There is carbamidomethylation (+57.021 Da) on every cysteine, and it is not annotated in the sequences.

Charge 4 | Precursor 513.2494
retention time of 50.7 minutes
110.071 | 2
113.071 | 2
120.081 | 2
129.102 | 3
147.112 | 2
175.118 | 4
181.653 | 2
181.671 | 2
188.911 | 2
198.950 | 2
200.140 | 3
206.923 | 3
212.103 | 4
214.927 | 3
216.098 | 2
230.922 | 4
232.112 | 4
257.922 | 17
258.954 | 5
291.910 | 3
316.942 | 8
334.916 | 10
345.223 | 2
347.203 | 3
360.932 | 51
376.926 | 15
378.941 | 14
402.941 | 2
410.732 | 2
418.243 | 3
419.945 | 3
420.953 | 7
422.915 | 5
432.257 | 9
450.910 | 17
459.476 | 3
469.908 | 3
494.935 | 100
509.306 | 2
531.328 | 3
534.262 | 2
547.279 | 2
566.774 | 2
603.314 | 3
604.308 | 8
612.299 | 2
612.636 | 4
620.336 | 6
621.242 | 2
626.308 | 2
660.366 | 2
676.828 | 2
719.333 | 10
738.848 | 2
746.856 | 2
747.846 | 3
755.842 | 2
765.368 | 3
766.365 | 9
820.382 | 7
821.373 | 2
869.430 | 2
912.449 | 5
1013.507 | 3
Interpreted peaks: y8 912.449, y1 175.118, y16^3 isotope 612.636, y3 347.203, y4 418.243, y16^4 459.476, y9 1013.507, y5 531.328, y15^2 869.430, y13-18^2 746.856, y16^3 612.299, imm(H) 110.071, y11^2 626.308, y10-18^2 566.774, y13^2 755.842, b3 216.098, y6 660.366
First choice: AGSPNIQMTHTHDELATAR
Match confidence: fairly confident, 90%
Monoisotopic mass: 2048.9698 Da
Matched intensity: 11%
Bonds covered: 11 of 18
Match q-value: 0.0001
Source protein: Uncharacterized protein Rv2212 (Rv2212, P9WMU7)
Residues: 145-163
Species: Mycobacterium tuberculosis
Precursor neutral mass: 2048.968 Da
Probable co-eluting peptide: KLYSQVTDGDSGLR, charge 3, m/z 513.60; its peaks: y3 345.223, y4 432.257, y6 604.308, b5 620.336, y7 719.333, y8 820.382

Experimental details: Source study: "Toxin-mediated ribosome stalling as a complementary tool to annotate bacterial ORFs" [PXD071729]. Organism(s): Mycobacterium tuberculosis H37Rv. The proteins had been digested by trypsin. Instrument of acquisition: Orbitrap Eclipse.